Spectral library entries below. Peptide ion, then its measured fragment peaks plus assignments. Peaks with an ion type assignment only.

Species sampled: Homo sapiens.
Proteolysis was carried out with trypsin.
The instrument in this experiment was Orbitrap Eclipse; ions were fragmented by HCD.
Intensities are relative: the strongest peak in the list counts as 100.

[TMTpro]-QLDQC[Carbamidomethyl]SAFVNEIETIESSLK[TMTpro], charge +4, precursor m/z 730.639
<pre>
120.080|25 F immonium
187.144|8 int(TI-CO)
197.128|5 int(TI-H2O)
214.118|5 int(VN)
215.139|7 int(TI)
229.118|10 int(LD)
243.133|10 int(EI)
244.092|29 int(DQ)
305.214|11 intact tag
326.170|7 int(IET-H2O)
343.161|9 int(VNE)
344.181|5 int(IET)
357.176|17 int(LDQ)
433.273|59 b1
451.320|100 y1
490.229|8 int(FVNE)
529.330|5 b2-NH3
546.357|36 b2
564.404|35 y2
651.436|21 y3
661.383|57 b3
738.467|29 y4
761.444|5 a4
789.441|34 b4
849.499|9 y5-H2O
867.509|26 y5
949.471|8 b5
1018.492|6 b6-H2O
1036.503|8 b6
1081.641|6 y7
1089.528|6 b7-H2O
1107.540|26 b7
1210.681|6 y8
1254.608|12 b8
1353.675|8 b9
</pre>
Confidence in the match: 99%

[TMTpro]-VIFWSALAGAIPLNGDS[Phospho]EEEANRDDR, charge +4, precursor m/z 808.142
<pre>
120.080|26 F immonium
157.133|7 int(AL-CO)
159.091|55 W immonium
175.118|31 y1
183.149|19 int(IP-CO)
185.128|7 int(AL)
200.102|8 int(AGA)
211.143|12 int(IP)
242.149|9 int(LAG)
290.145|49 y2
305.214|9 intact tag
313.186|9 int(ALAG)
325.186|9 int(PLN)
376.287|10 a1
404.282|39 b1
497.235|9 int(PLNGD)
517.366|74 b2
601.754|18 y10-H3PO4++
664.434|100 b3
744.799|8 y13-H3PO4++
849.867|77 y15-H3PO4++
850.368|99 y15-H3PO4++ iso1
850.512|18 b4
898.855|8 y15++
906.409|9 y16-H3PO4++
906.911|12 y16-H3PO4++ iso1
919.534|40 b5-H2O
937.543|15 b5
970.437|30 y18-H3PO4++
970.939|50 y18-H3PO4++ iso1
990.570|19 b6-H2O
1005.956|18 y19-H3PO4++
1006.457|32 y19-H3PO4++ iso1
1008.581|36 b6
</pre>
Confidence in the match: 99%